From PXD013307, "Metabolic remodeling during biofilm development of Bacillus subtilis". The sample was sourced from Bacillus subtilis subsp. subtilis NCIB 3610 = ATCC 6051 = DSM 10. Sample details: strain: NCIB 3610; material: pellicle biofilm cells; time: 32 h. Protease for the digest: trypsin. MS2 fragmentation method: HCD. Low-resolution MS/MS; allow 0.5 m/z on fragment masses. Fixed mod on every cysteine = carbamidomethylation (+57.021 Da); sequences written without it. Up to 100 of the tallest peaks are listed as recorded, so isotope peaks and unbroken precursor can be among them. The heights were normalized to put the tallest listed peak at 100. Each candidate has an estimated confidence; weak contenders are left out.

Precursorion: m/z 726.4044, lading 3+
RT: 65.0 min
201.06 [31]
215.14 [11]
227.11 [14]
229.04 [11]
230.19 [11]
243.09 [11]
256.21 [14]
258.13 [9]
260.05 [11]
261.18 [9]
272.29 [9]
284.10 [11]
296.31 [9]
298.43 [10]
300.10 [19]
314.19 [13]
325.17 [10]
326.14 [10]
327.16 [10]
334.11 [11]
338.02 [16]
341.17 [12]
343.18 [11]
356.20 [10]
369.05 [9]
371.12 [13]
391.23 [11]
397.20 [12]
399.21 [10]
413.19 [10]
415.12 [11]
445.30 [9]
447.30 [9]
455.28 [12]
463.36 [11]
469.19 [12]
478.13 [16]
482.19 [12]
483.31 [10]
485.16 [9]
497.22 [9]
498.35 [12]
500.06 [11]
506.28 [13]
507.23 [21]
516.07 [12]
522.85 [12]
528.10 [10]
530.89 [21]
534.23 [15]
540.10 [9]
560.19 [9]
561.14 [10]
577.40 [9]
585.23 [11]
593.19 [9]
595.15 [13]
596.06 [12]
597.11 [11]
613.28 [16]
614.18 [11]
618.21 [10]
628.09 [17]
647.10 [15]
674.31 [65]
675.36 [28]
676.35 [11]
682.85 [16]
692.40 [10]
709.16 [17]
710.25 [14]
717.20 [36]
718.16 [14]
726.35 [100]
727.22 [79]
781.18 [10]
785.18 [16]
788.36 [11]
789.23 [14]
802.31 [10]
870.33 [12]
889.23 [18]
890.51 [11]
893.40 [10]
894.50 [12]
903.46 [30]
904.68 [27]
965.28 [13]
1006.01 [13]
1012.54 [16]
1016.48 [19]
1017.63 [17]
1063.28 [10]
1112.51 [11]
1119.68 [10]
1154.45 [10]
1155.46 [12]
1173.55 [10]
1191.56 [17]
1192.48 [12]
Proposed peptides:
1) SLIGYLEQTGVLTQPVSMLK (prob. 99%)
Elemental formula: C98H165N23O30S | Monoisotopic mass: 2176.1813 Da | Mass error: +4.6 ppm | Intensity explained: 20% | Protein match: Uncharacterized HTH-type transcriptional regulator YcnC (ycnC, P94423) | Taxon: Bacillus subtilis | Precursor neutral mass: 2176.191 Da
Peak annotations: b2 at 201.06, y2-NH3 at 243.09, y2 at 260.05, b3 at 314.19, a4 at 343.18, b4 at 371.12, y3 at 391.23, y4 at 478.13, a5 at 506.28, b5 at 534.23, y5 at 577.40, y6 at 674.31, y6 iso1 at 675.36, y7 at 802.31, y8 at 903.46, y9 at 1016.48